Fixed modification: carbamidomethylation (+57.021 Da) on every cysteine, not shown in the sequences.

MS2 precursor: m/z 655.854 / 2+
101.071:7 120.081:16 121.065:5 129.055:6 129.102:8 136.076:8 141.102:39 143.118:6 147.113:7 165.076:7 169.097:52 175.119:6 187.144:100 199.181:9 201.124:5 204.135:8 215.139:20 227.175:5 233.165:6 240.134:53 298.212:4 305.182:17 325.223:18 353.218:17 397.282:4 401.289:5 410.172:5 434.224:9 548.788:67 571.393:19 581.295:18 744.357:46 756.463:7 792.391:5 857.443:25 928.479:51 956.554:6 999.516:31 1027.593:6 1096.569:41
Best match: TLPAAIYFETGK
P(correct): 99%
Alternatives: none found
Calculated mass: 1309.6918 Da
Bonds covered: 10 of 11
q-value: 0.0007
Source protein: Cytochrome c oxidase subunit 2 (coxB, A0AAW9D6L8)
Protein positions: 414-425
Protein's organism: Burkholderia thailandensis
Observed mass: 1309.693 Da
Order taken from the database: T1-L2
Fragment ions:
187.144 → a2
548.788 → y10++
240.134 → int(PAA)
169.097 → int(PA)
928.479 → y8
744.357 → y6
1096.569 → y10
141.102 → int(PA-CO)
999.516 → y9
857.443 → y7
215.139 → b2
581.295 → y5
305.182 → y3
353.218 → int(LPAA)
120.081 → Imm-F
434.224 → y4
204.135 → y2
129.102 → y1-H2O
136.076 → Imm-Y
147.113 → y1

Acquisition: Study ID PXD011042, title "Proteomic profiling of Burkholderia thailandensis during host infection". The study's record names Homo sapiens and Burkholderia thailandensis. Conditions of this sample: extract: total lysate (input); fraction: gel band 9. The enzyme used for digestion was trypsin. Acquisition instrument: Q Exactive.